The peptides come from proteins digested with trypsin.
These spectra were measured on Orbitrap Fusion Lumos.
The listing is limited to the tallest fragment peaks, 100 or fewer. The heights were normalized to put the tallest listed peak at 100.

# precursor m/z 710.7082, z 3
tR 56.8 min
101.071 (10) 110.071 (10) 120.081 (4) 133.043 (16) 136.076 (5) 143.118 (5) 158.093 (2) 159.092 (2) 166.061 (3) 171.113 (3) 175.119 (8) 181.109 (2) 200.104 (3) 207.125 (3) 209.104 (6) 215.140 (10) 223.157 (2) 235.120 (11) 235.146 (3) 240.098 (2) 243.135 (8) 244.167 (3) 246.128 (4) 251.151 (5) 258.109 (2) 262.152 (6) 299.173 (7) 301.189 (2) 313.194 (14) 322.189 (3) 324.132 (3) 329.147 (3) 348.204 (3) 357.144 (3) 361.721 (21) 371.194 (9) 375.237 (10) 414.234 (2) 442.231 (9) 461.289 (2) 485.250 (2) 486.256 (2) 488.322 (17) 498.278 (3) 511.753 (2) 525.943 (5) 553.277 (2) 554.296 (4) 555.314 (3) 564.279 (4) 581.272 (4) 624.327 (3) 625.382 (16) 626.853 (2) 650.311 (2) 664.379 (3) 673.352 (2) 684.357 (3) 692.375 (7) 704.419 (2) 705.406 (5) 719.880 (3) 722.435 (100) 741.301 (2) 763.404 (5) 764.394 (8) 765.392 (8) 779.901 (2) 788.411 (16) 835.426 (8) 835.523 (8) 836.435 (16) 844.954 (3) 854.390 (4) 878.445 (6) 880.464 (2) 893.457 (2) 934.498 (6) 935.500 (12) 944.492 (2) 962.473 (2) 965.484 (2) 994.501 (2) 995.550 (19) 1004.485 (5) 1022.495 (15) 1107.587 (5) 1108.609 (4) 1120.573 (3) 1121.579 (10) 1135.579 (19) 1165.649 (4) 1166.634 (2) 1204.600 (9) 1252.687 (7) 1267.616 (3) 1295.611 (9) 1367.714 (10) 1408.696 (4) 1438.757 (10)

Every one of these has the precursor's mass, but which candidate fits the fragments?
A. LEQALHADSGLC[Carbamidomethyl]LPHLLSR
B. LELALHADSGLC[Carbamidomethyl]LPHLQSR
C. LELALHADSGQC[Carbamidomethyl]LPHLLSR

LEQALHADSGLC[Carbamidomethyl]LPHLLSR, candidate A.

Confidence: 0.99
Identified fragments: y1 = 175.119, y2 = 262.152, y3 = 375.237, y4 = 488.322, y5 = 625.382, y5 2+ = 313.194, y6 = 722.435, y6 2+ = 361.721, y7 = 835.523, y8 = 995.550, y8 2+ = 498.278, y10 = 1165.649, y11 = 1252.687, y11 2+ = 626.853, y12 = 1367.714, y12 2+ = 684.357, y13 = 1438.757, y13 2+ = 719.880, y14 2+ = 788.411, y15 2+ = 844.954, y16 2+ = 880.464, y17 2+ = 944.492, b2 = 243.135, b3 = 371.194, b4 = 442.231, b5 = 555.314, b6 = 692.375, b8 = 878.445, b10 = 1022.495, b10 2+ = 511.753, b11 = 1135.579, b12 = 1295.611, b13 = 1408.696, y1-NH3 = 158.093, y6-H2O = 704.419, y6-NH3 = 705.406, y14-NH3 2+ = 779.901, y15-NH3 2+ = 836.435, y17-H2O 2+ = 935.500, b10-H2O = 1004.485, a2 = 215.140, a4 = 414.234, a6 = 664.379, a10 = 994.501, a11 = 1107.587, a12 = 1267.616, internal GL-CO = 143.118, internal GL = 171.113, internal HA-CO = 181.109, internal QA = 200.104, internal PH-CO = 207.125, internal HA = 209.104, internal LH-CO = 223.157, internal PH = 235.120, internal EQ-H2O = 240.098, internal LH = 251.151, internal EQ = 258.109, internal ALH = 322.189, internal HAD = 324.132, internal EQA = 329.147, internal LPH = 348.204, internal LPHL = 461.289, imm(Q) = 101.071, imm(H) = 110.071, imm(C(cam)) = 133.043